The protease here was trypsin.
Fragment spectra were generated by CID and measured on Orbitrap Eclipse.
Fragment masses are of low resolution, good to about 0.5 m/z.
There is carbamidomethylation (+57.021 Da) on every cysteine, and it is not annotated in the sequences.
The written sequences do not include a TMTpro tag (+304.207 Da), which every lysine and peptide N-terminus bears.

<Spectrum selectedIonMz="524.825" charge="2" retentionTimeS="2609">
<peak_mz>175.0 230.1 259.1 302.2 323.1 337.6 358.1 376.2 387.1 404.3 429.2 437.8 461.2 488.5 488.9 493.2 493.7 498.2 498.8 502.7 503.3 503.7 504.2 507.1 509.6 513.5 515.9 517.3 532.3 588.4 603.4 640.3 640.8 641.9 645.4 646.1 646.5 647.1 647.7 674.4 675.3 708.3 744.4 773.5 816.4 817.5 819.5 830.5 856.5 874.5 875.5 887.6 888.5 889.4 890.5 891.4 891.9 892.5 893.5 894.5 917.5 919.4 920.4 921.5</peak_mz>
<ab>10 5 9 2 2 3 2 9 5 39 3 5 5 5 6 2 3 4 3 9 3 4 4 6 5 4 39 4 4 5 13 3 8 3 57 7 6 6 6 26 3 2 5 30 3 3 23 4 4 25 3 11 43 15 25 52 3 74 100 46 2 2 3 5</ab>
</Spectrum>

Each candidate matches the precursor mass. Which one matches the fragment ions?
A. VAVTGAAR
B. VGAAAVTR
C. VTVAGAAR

Choice B (VGAAAVTR).

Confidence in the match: 99%
Marked peaks: 175.0 = y1, 517.3 = y5, 588.4 = y6, 645.4 = y7, 404.3 = b1, 461.2 = b2, 532.3 = b3, 603.4 = b4, 674.4 = b5, 773.5 = b6, 874.5 = b7, 429.2 = y4-NH3, 856.5 = b7-H2O, 376.2 = a1, 259.1 = y2-NH3 or y5 2+, 515.9 = precursor-H2O 2+, 675.3 = b5 isotope, 875.5 = b7 isotope